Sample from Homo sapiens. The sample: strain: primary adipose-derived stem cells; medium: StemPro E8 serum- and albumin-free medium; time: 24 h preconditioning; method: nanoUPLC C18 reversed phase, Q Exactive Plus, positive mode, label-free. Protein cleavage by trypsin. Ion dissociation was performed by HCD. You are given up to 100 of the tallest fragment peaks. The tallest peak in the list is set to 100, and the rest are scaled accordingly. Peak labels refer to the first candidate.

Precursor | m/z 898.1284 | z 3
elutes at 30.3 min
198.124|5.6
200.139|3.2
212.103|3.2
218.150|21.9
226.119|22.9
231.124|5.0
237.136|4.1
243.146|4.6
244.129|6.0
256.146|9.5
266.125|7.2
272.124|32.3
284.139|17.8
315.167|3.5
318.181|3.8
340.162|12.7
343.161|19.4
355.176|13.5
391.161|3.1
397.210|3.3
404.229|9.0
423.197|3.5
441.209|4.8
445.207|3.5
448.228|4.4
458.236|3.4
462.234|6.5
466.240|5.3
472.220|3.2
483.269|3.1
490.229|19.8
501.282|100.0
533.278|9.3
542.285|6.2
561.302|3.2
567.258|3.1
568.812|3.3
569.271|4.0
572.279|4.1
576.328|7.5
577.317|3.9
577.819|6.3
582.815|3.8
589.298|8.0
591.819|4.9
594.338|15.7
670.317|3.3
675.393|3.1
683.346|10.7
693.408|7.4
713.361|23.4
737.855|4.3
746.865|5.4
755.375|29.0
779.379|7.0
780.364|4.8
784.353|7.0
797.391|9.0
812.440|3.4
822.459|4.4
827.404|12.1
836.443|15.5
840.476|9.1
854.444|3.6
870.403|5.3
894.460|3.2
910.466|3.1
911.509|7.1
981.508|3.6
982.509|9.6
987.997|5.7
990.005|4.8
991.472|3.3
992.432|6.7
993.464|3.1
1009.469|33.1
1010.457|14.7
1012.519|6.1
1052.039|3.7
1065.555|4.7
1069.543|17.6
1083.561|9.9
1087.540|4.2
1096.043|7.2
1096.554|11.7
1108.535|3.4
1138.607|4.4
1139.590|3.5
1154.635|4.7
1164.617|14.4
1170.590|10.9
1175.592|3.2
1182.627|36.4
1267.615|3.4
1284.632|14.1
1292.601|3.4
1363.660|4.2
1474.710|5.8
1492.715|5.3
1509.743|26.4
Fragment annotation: int(PQ-CO) 198.12, y2-H2O+ 200.14, int(NP) 212.10, y2+ 218.15, int(PQ) 226.12, int(KN) 243.15, a3+ 244.13, int(PW-CO) 256.15, int(HQ) 266.13, b3+ 272.12, int(PW) 284.14, a4+ 315.17, int(VAF) 318.18, int(PQN) 340.16, b4+ 343.16, int(PWA) 355.18, y3+ 404.23, int(PQNT) 441.21, a5+ 462.23, int(HQTV) 466.24, b5-H2O+ 472.22, y4-H2O+ 483.27, b5+ 490.23, y4+ 501.28, b10-H2O++ 533.28, b10++ 542.29, a6+ 561.30, int(PDPWA) 567.26, b11-H2O++ 582.82, b6+ 589.30, b11++ 591.82, y6+ 713.36, y14-NH3++ 746.87, y14++ 755.38, y7+ 827.40, b8-H2O+ 836.44, b8+ 854.44, b9+ 982.51, y18++ 988.00, b19++ 990.01, y9+ 1012.52, y19++ 1052.04, b10-H2O+ 1065.56, y10+ 1069.54, b10+ 1083.56, b21-NH3++ 1087.54, b21++ 1096.04, b21++ 13C 1096.55, a11+ 1154.64, b11-H2O+ 1164.62, y11+ 1170.59, b11+ 1182.63, y12-NH3+ 1267.62, y12+ 1284.63, y14-NH3+ 1492.72, y14+ 1509.74
Matches:
* GDVAFVKHQTVPQNTGGKNPDPWAK picked at isotope +1: 0.90
Theoretical neutral mass: 2690.3565 Da; Explained intensity: 72%; Backbone bonds with an ion: 18 of 24; Protein: Serotransferrin (TF, P02787); Position in protein: 547-571; Measured neutral mass: 2691.363 Da (M+1 peak); Order not shown by the fragments: G1-V3, P12-Q13, G17-K18, P20-D21, A24-K25